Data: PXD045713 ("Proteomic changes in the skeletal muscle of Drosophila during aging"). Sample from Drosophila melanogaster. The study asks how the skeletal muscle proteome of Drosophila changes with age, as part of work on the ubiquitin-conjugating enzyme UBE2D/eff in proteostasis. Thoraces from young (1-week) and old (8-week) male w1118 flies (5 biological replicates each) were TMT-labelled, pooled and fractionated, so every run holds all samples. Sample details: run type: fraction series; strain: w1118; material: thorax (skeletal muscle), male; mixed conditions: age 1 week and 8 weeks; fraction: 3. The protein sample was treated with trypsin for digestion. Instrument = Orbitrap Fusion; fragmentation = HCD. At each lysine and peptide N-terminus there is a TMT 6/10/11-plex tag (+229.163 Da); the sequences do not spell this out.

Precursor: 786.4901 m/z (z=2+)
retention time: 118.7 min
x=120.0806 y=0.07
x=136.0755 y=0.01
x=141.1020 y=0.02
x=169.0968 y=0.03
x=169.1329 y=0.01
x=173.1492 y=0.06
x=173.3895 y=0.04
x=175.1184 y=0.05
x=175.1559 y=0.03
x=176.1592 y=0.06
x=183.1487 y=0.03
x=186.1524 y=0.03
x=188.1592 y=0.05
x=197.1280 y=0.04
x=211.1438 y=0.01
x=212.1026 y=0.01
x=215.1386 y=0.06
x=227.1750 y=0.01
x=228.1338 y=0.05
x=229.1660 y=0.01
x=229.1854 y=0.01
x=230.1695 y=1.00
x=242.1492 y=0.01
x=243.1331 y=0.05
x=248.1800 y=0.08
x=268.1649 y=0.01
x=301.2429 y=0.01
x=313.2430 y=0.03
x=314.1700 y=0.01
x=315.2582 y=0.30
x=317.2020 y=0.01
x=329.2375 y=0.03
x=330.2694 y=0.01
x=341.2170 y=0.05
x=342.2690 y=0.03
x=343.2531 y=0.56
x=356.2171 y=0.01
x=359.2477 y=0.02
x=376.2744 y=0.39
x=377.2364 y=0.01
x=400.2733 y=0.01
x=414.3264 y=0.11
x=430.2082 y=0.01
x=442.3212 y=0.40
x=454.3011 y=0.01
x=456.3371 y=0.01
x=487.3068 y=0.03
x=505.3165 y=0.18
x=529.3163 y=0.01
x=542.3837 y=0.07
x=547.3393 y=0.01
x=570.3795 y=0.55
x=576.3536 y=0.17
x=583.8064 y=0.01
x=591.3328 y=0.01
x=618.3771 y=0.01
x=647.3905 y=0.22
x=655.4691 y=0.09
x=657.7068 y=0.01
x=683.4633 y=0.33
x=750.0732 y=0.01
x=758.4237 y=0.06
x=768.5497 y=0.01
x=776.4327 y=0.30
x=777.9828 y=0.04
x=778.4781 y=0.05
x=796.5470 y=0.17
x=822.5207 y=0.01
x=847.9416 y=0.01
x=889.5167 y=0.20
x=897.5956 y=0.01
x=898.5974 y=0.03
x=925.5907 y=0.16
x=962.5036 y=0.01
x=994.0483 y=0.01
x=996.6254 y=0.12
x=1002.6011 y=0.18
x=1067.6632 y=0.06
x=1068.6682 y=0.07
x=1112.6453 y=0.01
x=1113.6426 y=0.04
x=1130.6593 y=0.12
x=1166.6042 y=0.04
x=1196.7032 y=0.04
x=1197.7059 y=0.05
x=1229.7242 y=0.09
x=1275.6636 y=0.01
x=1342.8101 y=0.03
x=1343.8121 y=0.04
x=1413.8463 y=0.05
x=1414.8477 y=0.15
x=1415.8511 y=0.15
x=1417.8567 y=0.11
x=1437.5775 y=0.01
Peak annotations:
376.2744  y(1)
505.3165  y(2)
576.3536  y(3)
647.3905  y(4)
776.4327  y(5)
889.5167  y(6)
1002.6011  y(7)
1130.6593  y(8)
1229.7242  y(9)
343.2531  b(1)
442.3212  b(2)
570.3795  b(3)
683.4633  b(4)
796.5470  b(5)
925.5907  b(6)
996.6254  b(7)
1067.6632  b(8)
1196.7032  b(9)
359.2477  y(1)-NH3
487.3068  y(2)-H2O
758.4237  y(5)-H2O
1112.6453  y(8)-H2O
315.2582  a(1)
414.3264  a(2)
542.3837  a(3)
655.4691  a(4)
768.5497  a(5)
897.5956  a(6)
777.9828  precursor-NH3²⁺
215.1386  int(IE-CO)
227.1750  int(LI)
228.1338  int(VQ)
242.1492  int(QL)
243.1331  int(IE)
314.1700  int(IEA)
341.2170  int(VQL)
356.2171  int(LIE)
454.3011  int(VQLI)
230.1695  cleaved tag
778.4781  precursor-NH3²⁺ M+1
1068.6682  b(8) M+1
1197.7059  b(9) M+1
Possible peptides: {"LVQLIEAAEK": "very strong"}
Explained intensity: 80% | Backbone bonds with an ion: 9 of 9